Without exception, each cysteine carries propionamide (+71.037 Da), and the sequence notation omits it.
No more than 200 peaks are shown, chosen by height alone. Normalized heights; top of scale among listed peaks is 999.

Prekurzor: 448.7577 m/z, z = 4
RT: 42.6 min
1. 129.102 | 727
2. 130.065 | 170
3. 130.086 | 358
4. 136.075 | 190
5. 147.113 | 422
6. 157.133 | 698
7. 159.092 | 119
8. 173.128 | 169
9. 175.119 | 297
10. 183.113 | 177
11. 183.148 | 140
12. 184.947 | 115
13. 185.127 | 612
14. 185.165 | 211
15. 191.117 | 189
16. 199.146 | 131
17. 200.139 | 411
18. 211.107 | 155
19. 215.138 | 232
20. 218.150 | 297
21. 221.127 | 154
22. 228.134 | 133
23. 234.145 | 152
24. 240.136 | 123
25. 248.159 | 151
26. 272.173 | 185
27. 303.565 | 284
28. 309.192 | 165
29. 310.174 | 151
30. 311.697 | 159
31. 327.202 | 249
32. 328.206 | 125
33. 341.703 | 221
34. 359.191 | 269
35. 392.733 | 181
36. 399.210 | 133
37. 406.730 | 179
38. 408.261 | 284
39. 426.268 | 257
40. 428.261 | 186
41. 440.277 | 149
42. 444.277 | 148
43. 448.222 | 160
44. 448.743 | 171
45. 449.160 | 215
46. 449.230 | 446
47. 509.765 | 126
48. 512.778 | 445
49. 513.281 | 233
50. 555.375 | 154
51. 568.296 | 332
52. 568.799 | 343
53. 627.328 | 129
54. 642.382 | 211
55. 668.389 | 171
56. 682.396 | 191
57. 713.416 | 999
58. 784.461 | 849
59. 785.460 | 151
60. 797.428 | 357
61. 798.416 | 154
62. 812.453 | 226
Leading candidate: QVVVITQNIDELHRK [secure, 99%]
Modified residues: none
Formula: C78H134N24O24
Monoisotopic mass: 1791.0003 Da
Intensity explained: 41%
Bond coverage: 10 of 14
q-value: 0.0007
Source protein: NAD-dependent protein deacylase sirtuin-5, mitochondrial (SIRT5, Q3ZBQ0)
Order not fixed by the main ion series: Q1-V2, T6-Q7, N8-I9, H13-R14
Interpreted peaks: y1-H2O (129.102), y1-NH3 (130.086), y1 (147.113), y4 3+ (185.127), a2 (200.139), b2-NH3 (211.107), b2 (228.134), b3-H2O (309.192), b3-NH3 (310.174), b3 (327.202), b3 13C (328.206), y5 2+ (341.703), y6 2+ (399.210), b4-H2O (408.261), b4 (426.268), y3 (440.277), y8 2+ (512.778), y8 2+ 13C (513.281), y9-NH3 2+ (568.296), y9-NH3 2+ 13C (568.799), y10 2+ (627.328), y5 (682.396), y6 (797.428)

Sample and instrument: The sample derives from Bos taurus. Conditions of this sample: strain: German Holstein; material: kidney cortex and medulla; medium: total mixed ration, 15% crude protein. enzyme=trypsin. Recorded on Q Exactive HF.